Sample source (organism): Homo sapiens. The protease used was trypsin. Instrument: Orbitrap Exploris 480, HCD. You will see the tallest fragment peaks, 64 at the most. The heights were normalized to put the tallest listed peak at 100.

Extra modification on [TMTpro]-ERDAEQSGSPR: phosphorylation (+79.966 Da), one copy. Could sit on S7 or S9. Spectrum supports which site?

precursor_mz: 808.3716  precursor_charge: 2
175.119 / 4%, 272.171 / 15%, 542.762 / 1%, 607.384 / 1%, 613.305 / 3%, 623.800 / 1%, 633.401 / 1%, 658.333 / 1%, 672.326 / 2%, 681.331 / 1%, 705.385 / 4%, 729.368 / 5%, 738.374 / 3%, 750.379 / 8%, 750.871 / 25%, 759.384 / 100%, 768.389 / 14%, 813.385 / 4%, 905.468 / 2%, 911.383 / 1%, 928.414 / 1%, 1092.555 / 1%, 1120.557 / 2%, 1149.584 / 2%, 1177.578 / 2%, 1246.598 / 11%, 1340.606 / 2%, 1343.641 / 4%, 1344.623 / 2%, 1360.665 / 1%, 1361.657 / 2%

The answer is S9, corresponding to [TMTpro]-ERDAEQSGS[Phospho]PR. The site that agrees with b7 at 1120.557 and b8 at 1177.578 is S9 and not S7.

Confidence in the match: 99%
Peak labels: y1 +R = 175.119; y2 +P = 272.171; b3 +[TMTpro]-ERD = 705.385; b5 +AE = 905.468; b7 +QS = 1120.557; b8 +G = 1177.578; y6-H3PO4 = 613.305; y8-H3PO4 = 813.385; y9-H3PO4 = 928.414; y10-H3PO4++ = 542.762; b9-H3PO4 = 1246.598; b9-H3PO4++ = 623.800; b10-H3PO4 = 1343.641; b10-H3PO4++ = 672.326; a7 = 1092.555; a8 = 1149.584; p-H3PO4++ = 759.384